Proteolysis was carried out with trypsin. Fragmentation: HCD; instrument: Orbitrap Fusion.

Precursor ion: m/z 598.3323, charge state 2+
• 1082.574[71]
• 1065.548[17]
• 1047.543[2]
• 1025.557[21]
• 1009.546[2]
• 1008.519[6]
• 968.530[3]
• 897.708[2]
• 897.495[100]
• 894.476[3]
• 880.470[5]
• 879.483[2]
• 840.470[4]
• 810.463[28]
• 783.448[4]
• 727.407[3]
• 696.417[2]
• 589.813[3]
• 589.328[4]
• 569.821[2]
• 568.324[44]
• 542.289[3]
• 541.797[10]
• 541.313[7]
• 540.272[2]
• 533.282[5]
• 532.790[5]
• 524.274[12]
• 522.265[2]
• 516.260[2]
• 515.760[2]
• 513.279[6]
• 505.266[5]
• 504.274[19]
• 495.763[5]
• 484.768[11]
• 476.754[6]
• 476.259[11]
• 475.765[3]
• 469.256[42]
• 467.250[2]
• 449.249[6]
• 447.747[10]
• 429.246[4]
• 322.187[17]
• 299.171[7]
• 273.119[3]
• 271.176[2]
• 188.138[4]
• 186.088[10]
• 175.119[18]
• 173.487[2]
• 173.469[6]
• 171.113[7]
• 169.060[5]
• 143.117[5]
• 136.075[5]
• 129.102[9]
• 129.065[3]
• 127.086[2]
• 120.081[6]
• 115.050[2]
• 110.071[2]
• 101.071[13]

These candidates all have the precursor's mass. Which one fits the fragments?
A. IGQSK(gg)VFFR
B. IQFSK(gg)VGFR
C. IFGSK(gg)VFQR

(A)
For the b and y ions, the match counts are 13 for A, 5 for B and 3 for C.

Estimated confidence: almost certain
Ions assigned:
175.119 y1 +R
322.187 y2 +F
469.256 y3 +F
568.324 y4 +V
810.463 y5 +K(gg)
897.495 y6 +S
449.249 y6^2
1025.557 y7 +Q
513.279 y7^2
1082.574 y8 +G
171.113 b2 +IG
299.171 b3 +Q
727.407 b6 +SK(gg)V
879.483 y6-H2O
880.470 y6-NH3
1008.519 y7-NH3
504.274 y7-H2O^2
1065.548 y8-NH3
532.790 y8-H2O^2
533.282 y8-NH3^2
143.117 a2
271.176 a3
589.328 prec-H2O^2
186.088 internal GQ
273.119 internal GQS
429.246 internal SK(gg)V
101.071 imm(Q)
120.081 imm(F)